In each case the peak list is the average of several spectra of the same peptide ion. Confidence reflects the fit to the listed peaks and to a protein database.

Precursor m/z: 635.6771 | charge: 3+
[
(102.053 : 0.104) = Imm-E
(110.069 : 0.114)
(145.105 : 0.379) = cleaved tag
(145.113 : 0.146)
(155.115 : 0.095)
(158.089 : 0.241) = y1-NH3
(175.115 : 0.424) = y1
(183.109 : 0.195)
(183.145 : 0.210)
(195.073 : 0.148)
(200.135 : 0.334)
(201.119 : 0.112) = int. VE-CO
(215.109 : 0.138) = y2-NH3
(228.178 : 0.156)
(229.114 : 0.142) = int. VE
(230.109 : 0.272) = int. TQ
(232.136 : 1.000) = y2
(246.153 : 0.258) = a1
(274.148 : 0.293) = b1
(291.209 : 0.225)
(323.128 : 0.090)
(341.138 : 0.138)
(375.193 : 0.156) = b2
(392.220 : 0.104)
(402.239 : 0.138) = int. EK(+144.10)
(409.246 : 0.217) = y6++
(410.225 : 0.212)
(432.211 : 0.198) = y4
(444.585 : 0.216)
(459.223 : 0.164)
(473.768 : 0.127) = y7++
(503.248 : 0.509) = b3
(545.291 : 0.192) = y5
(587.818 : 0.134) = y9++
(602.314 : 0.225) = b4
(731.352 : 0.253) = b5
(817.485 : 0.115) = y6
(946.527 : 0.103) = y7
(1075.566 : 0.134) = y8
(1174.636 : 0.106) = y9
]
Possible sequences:
1. (+144.10)-ETQVEVEEK(+144.10)LAEGR [99%]
Share of listed intensity explained: 70%; Bonds covered: 12 of 13; Residues the ladder does not order: A11-E12

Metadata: Organism of origin: Arabidopsis thaliana. The fragmentation method was HCD.